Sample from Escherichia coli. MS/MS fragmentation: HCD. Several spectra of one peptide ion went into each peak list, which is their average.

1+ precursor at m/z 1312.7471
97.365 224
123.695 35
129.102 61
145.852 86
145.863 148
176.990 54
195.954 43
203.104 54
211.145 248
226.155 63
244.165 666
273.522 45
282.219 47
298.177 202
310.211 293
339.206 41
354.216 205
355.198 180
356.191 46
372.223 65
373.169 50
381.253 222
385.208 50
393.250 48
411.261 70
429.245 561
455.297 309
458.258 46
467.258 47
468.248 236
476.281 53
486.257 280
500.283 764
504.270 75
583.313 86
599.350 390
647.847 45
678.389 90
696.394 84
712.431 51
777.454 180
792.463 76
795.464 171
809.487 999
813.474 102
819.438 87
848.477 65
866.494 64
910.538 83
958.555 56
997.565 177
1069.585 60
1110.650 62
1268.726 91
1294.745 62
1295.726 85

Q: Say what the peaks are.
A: 809.487 (y8), 500.283 (y5), 244.165 (y2), 429.245 (y4), 599.350 (y6), 310.211 (int(PLV)), 211.145 (int(PL)), 381.253 (int(PLVA)), 354.216 (y3-H2O), 997.565 (y10), 795.464 (b8-H2O), 813.474 (b8), 583.313 (b6-H2O), 1295.726 (parent-NH3), 696.394 (b7-H2O), 910.538 (y9), 792.463 (y8-NH3), 504.270 (b5), 411.261 (int(TPLV)), 372.223 (y3), 866.494 (b9-H2O), 226.155 (y2-H2O), 1294.745 (parent-H2O), 1110.650 (y11), 129.102 (y1-H2O), 1069.585 (b11), 203.104 (b2), 712.431 (y7), 356.191 (int(VAGQ))

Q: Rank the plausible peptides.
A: TTLSTPLVAGQPK (99%)

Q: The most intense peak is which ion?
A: At m/z 809.487: y8, corresponding to the last 8 residues (PLVAGQPK), charge 1+.

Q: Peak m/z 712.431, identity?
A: The peak at m/z 712.431 comes from y7, that is, the last 7 residues (LVAGQPK), charge 1+.

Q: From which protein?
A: Flagellar protein FliL (fliL, P0ABX8), residues 128 to 140.